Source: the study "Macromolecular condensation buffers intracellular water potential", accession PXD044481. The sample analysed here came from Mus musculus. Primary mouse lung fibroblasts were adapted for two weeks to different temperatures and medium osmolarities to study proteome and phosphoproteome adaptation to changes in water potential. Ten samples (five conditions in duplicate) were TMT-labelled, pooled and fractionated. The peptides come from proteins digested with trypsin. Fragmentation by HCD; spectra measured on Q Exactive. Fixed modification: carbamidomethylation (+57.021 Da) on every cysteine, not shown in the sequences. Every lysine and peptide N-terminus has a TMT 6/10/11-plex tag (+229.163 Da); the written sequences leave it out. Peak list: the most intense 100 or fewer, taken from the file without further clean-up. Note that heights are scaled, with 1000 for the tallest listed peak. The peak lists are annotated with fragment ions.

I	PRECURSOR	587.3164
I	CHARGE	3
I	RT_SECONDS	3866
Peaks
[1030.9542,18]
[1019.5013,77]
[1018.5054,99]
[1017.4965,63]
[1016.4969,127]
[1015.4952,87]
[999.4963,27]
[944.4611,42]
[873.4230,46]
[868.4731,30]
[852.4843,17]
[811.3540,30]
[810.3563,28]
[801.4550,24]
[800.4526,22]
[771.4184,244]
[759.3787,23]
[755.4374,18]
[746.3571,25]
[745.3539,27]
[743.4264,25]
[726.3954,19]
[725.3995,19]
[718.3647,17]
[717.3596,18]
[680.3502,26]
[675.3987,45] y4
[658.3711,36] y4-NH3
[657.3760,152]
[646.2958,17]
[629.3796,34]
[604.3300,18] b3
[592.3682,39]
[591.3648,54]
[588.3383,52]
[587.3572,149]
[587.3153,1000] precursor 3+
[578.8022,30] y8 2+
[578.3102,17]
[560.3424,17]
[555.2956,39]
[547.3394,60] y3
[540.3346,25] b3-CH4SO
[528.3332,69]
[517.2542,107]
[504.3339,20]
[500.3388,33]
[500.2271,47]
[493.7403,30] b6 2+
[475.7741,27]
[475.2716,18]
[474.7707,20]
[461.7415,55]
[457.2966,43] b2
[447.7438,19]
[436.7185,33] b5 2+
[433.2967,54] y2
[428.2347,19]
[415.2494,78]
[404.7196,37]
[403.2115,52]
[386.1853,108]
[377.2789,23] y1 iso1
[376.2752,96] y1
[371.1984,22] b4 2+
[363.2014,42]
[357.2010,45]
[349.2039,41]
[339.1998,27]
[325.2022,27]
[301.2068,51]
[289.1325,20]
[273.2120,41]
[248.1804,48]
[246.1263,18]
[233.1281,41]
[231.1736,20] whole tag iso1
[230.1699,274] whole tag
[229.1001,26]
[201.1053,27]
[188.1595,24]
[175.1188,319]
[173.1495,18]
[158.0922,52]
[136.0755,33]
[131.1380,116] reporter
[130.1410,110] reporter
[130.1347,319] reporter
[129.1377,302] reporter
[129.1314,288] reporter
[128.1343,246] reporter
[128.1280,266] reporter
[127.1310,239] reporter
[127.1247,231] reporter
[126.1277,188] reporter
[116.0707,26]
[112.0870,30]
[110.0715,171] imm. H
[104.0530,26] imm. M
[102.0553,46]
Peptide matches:
* LNM(+15.99)HMNVQNGK 90%
* LNMHM(+15.99)NVQNGK 5%
The fragments leave the site open.
Molecular formula: C68[13C]8H128N20[15N]2O21S2
Mass error: -0.1 ppm
Backbone bonds with an ion: 9 of 10
Protein match: Amyloid-beta precursor protein (App, P12023)
Observed mass: 1758.927 Da